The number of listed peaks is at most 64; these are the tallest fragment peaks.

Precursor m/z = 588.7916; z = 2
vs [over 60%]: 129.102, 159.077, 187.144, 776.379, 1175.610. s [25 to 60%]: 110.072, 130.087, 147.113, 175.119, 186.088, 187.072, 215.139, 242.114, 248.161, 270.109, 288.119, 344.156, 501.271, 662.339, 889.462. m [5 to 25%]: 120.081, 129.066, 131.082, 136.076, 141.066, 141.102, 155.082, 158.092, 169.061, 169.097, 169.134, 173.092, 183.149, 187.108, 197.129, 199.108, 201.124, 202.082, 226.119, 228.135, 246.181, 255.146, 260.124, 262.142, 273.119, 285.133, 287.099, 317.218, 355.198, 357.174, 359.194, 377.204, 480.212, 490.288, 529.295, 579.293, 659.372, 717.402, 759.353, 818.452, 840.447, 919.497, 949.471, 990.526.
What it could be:
* DATLNGDLETK [99%]
Modified residues: none
Monoisotopic mass: 1175.5670 Da
Error: +1.4 ppm
Explained intensity: 43%
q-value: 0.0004
Precursor neutral mass: 1175.569 Da
Residues the ladder does not order: D1-A2, G6-D7
Explained peaks: 129.10 = y(1)-H2O, 130.09 = y(1)-NH3, 147.11 = y(1), 159.08 = a(2), 169.06 = b(2)-H2O, 187.07 = b(2), 248.16 = y(2), 260.12 = a(3), 270.11 = b(3)-H2O, 287.10 = internal NGD, 288.12 = b(3), 359.19 = y(3)-H2O, 377.20 = y(3), 490.29 = y(4), 662.34 = y(6), 759.35 = y(7)-NH3, 776.38 = y(7), 889.46 = y(8)

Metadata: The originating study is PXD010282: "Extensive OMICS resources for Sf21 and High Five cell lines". Organisms in this study: Spodoptera frugiperda and Trichoplusia ni. The sample: strain: Sf21; material: cells; extract: tryptic peptides, high pH reversed-phase prefractionated; method: MaxQuant Andromeda peak list, HCD FTMS. Proteins were subjected to digestion with trypsin. Where isotope peaks gave a fragment's charge, it was converted to its singly charged m/z.